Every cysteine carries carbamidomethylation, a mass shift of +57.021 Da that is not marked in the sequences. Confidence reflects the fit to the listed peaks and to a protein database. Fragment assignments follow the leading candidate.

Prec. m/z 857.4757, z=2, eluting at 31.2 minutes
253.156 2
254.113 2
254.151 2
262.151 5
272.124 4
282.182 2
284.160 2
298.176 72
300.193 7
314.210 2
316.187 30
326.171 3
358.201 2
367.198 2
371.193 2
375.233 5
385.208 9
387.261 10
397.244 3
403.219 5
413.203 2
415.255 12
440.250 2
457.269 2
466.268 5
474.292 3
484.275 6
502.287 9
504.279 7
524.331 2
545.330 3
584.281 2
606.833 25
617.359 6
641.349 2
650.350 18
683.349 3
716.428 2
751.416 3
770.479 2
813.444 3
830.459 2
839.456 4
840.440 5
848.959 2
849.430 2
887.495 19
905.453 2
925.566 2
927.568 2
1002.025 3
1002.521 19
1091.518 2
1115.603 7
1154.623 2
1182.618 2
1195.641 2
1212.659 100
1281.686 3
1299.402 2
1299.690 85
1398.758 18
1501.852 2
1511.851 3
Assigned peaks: 262.151 (y2 +SR); 375.233 (y3 +L); 504.279 (y4 +E); 617.359 (y5 +I); 716.428 (y6 +V); 887.495 (y8 +GN); 1002.521 (y9 +D); 1115.603 (y10 +I); 1212.659 (y11 +P); 606.833 (y11^2+); 1299.690 (y12 +S); 650.350 (y12^2+); 1398.758 (y13 +V); 1511.851 (y14 +L); 316.187 (b3 +TTL); 415.255 (b4 +V); 502.287 (b5 +S); 813.444 (y7-17); 1195.641 (y11-17); 1281.686 (y12-18); 641.349 (y12-18^2+); 298.176 (b3-18); 397.244 (b4-18); 484.275 (b5-18); 387.261 (a4); 474.292 (a5); 848.959 (precursor-17^2+); 282.182 (internal LVS-18); 284.160 (internal VSP); 300.193 (internal LVS); 326.171 (internal PID); 413.203 (internal SPID)
Sequences that fit:
- TTLVSPIDGNVIELSR (confidence 0.99)
Elemental formula: C74H128N20O26
Calculated monoisotopic mass: 1712.9309 Da
Mass error: +3.5 ppm
Cleavages seen: 12 of 15
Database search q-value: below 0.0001
Source protein: Efflux transporter, RND family, MFP subunit (MXAN_4175, Q1D4S3)
Location: 182-197
Neutral mass: 1712.937 Da
Order taken from the database: G9-N10, S15-R16

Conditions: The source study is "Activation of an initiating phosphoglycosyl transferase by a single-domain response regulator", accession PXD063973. This sample is of Myxococcus xanthus DK 1622 origin. Sample details: strain: DK1622 background; material: cells. Digested with trypsin. Note that the data were acquired on Orbitrap Exploris 480 with HCD fragmentation.